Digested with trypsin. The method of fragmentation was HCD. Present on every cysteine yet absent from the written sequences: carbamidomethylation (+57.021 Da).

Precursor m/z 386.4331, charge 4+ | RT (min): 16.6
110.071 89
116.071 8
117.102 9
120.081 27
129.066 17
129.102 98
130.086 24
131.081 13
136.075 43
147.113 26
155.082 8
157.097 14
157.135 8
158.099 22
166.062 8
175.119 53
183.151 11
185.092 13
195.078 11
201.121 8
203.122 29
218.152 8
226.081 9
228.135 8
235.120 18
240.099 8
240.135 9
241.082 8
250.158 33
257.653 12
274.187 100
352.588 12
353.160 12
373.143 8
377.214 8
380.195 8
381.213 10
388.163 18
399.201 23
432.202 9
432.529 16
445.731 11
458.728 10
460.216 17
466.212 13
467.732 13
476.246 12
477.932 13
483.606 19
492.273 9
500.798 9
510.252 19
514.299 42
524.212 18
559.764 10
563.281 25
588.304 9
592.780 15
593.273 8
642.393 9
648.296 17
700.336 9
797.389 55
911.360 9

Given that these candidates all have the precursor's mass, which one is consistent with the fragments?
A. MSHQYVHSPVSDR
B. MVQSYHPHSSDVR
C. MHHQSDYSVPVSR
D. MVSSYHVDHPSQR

Option B. Count of matched b and y ions: 4 for A, 9 for B, 1 for C and 2 for D.

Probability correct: 99%
Ion assignments: y1 +R at 175.119, y2 +V at 274.187, y4 +SD at 476.246, y5 +S at 563.281, y6 +H at 700.336, y7 +P at 797.389, y7^2 at 399.201, y8^2 +H at 467.732, y10^2 +SY at 592.780, y8-18^2 at 458.728, y11-17^2 at 648.296, a2 at 203.122, SYH internal at 388.163, PHSSD internal at 524.212, H immonium at 110.071, Y immonium at 136.075